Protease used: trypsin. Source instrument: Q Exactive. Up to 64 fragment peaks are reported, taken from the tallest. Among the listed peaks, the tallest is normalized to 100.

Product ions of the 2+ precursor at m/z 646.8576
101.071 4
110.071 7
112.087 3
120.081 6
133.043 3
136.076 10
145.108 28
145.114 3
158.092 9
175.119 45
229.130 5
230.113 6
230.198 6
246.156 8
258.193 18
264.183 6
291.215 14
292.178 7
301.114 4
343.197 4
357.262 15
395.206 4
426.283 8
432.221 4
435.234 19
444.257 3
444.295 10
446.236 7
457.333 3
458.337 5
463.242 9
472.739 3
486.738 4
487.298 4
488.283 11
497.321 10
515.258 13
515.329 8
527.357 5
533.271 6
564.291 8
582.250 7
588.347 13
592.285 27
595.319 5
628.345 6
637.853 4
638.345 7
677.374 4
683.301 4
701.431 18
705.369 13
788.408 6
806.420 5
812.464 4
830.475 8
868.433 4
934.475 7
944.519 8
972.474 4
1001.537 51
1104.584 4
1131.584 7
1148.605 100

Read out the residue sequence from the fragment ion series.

At charge 2+, a precursor m/z of 646.8576 gives a neutral mass of 1291.701 Da.

y ladder from the C-terminus, baseline water + proton = 19.018:
y1 175.119: +156.101 = R
y2 246.156: +71.037 = A
y4 487.298: +241.142 = a mass that would fit L/I + Q
y5 588.347: +101.049 = T
y6 701.431: +113.084 = L/I
y7 830.475: +129.044 = E
y8 944.519: +114.044 = N
y9 1001.537: +57.018 = G
Gap between the last y ion and the whole peptide (MH+): 291.17 = F with the terminal +144.10

b series from the N-terminal end, starting value H+ (1.007):
b1 292.178: +291.171 = F with the terminal +144.10
b3 463.242: +171.064 = a mass that would fit G + N
b4 592.285: +129.043 = E
b5 705.369: +113.084 = L/I
b6 806.420: +101.051 = T
b7 934.475: +128.055 = Q
Subtracting water and the last b ion from MH+: 340.22 = a gap, left open

Given the precursor mass, the b ion at 934.475 and the y ion at 246.156 break bonds that are 113.08 apart: L/I

Peptide match (+144.10)-FGNEITQLAR; calc. mass 1291.701 Da. The ladders do not distinguish L from I.

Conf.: confident, 99%
Interpreted peaks: 175.119 y1 +R, 246.156 y2 +A, 487.298 y4 +QL, 588.347 y5 +T, 701.431 y6 +I, 830.475 y7 +E, 944.519 y8 +N, 1001.537 y9 +G, 292.178 b1 +(+144.10)-F, 463.242 b3 +GN, 592.285 b4 +E, 705.369 b5 +I, 806.420 b6 +T, 934.475 b7 +Q, 158.092 y1-17, 229.130 y2-17, 812.464 y7-18, 788.408 b6-18, 264.183 a1, 564.291 a4, 677.374 a5, 637.853 precursor-18^2+, 638.345 precursor-17^2+, 230.113 TQ internal, 301.114 GNE internal, 343.197 ITQ internal, 101.071 immonium Q, 112.087 immonium R-17, 120.081 immonium F, 145.108 intact tag